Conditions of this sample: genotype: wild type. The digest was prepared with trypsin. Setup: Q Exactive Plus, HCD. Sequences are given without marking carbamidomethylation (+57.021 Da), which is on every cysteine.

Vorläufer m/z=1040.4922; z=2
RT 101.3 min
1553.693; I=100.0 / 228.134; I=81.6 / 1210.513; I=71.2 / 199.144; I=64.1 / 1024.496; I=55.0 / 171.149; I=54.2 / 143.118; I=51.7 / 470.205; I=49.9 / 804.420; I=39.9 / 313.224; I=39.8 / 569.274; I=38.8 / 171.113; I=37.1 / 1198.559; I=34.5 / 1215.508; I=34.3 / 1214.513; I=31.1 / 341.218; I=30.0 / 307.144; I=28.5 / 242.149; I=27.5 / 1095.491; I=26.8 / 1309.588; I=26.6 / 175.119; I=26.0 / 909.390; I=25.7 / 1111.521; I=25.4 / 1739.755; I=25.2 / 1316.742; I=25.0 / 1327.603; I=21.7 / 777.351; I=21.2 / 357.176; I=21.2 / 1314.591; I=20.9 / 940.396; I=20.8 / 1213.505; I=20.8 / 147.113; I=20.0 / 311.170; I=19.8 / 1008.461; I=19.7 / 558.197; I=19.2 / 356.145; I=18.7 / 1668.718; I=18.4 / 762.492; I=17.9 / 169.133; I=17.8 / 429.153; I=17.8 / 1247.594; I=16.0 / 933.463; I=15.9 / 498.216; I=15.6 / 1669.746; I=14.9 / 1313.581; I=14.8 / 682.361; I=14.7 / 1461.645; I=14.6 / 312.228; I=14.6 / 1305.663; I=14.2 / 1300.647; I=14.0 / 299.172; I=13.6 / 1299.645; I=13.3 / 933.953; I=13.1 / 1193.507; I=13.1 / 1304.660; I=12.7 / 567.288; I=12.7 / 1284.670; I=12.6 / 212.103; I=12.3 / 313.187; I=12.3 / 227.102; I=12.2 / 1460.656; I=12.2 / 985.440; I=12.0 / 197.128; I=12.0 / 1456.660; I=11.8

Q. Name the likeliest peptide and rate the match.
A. AVGIADPEESSPNMIVYCK
P(correct): 0.99

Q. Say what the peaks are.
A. 143.118 a(2), 147.113 y(1), 171.113 b(2), 212.103 int. PN, 227.102 int. PE, 228.134 b(3), 242.149 int. GIA, 307.144 y(2), 313.224 a(4), 341.218 b(4), 356.145 int. PEE, 357.176 int. GIAD, 470.205 y(3), 569.274 y(4), 682.361 y(5), 777.351 y(13)++, 1024.496 y(8), 1111.521 y(9), 1198.559 y(10), 1309.588 y(11)-H2O, 1327.603 y(11), 1456.660 y(12), 1553.693 y(13), 1668.718 y(14), 1739.755 y(15)

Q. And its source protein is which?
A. Regulator of G-protein signaling 6 (Rgs6, Q9Z2H2), residues 10 to 28.

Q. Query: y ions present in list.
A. y1, y2, y3, y4, y5, y8, y9, y10, y11, y12, y13, y14 and y15.